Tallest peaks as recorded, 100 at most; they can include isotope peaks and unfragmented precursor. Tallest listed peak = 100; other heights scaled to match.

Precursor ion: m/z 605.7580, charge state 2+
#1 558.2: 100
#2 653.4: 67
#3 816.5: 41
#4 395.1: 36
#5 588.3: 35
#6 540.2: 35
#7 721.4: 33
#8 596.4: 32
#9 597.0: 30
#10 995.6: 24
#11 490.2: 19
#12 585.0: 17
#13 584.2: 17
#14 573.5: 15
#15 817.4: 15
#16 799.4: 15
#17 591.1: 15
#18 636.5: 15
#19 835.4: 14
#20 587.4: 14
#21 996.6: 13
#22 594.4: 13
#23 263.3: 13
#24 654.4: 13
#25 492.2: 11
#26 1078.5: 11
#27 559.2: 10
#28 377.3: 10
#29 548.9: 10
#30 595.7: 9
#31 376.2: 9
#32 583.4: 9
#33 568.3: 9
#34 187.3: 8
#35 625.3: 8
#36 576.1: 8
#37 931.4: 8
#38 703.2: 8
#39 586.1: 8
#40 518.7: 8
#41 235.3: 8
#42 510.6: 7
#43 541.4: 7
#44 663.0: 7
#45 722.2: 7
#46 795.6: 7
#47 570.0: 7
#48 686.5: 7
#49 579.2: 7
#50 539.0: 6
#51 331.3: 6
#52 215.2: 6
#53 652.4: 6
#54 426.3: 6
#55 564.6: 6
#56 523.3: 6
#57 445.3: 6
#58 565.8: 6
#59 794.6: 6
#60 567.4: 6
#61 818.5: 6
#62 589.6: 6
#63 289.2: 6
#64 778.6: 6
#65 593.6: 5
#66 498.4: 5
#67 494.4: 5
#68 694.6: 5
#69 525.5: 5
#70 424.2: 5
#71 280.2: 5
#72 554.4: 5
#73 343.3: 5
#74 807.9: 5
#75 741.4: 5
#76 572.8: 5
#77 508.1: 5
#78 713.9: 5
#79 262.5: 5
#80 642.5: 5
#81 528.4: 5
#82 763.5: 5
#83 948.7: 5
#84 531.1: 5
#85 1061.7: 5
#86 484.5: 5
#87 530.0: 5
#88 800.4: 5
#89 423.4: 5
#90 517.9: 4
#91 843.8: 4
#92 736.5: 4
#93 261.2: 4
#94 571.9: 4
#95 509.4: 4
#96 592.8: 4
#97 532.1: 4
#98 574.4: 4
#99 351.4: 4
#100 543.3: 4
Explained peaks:
ion	m/z
a2	235.3
b2	263.3
y2	280.2
b3	376.2
y3-H2O	377.3
y3	395.1
b4	490.2
y4	558.2
y4 isotope	559.2
precursor-H2O++	596.4
b5	653.4
b5 isotope	654.4
y5	721.4
b6-NH3	799.4
b6-NH3 isotope	800.4
b6	816.5
b6 isotope	817.4
y6	835.4
b8	1078.5
Best match: VYINYYDM(+15.99)N, near certain, 99%
Mods: oxidation on M8; Monoisotopic mass: 1209.5012 Da; Error: +0.2 ppm; Explained intensity: 41%; Protein: Macrophage migration inhibitory factor (MIF, P14174); Protein positions: 95-103; Organism: Homo sapiens; Measured neutral mass: 1209.501 Da

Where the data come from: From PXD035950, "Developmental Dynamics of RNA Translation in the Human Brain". organism=Homo sapiens. Cleavage enzyme: trypsin. The instrument in this experiment was LTQ Orbitrap Velos; ions were fragmented by CID. Low-resolution MS/MS; allow 0.5 m/z on fragment masses.